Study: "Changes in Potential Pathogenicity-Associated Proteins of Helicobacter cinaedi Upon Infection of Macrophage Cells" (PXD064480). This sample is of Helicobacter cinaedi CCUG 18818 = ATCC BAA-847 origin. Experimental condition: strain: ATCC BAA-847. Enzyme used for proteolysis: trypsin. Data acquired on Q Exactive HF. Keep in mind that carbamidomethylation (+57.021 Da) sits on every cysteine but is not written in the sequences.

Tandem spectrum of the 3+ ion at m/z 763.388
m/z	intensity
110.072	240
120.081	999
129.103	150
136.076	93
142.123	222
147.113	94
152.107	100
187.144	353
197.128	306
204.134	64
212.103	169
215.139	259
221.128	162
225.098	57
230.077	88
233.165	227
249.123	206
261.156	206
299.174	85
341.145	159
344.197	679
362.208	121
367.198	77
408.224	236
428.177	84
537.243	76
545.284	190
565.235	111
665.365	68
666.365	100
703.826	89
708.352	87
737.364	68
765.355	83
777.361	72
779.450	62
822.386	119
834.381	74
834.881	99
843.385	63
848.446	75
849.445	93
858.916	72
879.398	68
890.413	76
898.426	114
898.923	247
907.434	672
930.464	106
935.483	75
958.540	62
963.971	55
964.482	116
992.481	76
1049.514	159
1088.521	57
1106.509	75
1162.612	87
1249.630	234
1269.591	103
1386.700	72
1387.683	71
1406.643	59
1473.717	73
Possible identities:
  LTFLPNESHSLNLNYHFNK [99%]
Modified residues: none
Theoretical neutral mass: 2287.1386 Da
Explained intensity: 72%
Bond coverage: 16 of 18
Species: Helicobacter cinaedi
Fragment ions: 110.072 (Imm-H) | 120.081 (Imm-F) | 129.103 (y1-18) | 136.076 (Imm-Y) | 147.113 (y1) | 187.144 (a2) | 197.128 (b2-18) | 212.103 (PN internal) | 215.139 (b2) | 221.128 (TF-28 internal) | 225.098 (SH internal) | 249.123 (TF internal) | 261.156 (y2) | 341.145 (PNE internal) | 344.197 (b3-18) | 362.208 (b3) | 408.224 (y3) | 428.177 (PNES internal) | 545.284 (y4) | 565.235 (PNESH internal) | 708.352 (y5) | 737.364 (y12^2+) | 822.386 (y6) | 858.916 (y14^2+) | 898.426 (y15-18^2+) | 898.923 (y15-17^2+) | 907.434 (y15^2+) | 935.483 (y7) | 963.971 (y16^2+) | 1049.514 (y8) | 1162.612 (y9) | 1249.630 (y10) | 1386.700 (y11) | 1473.717 (y12)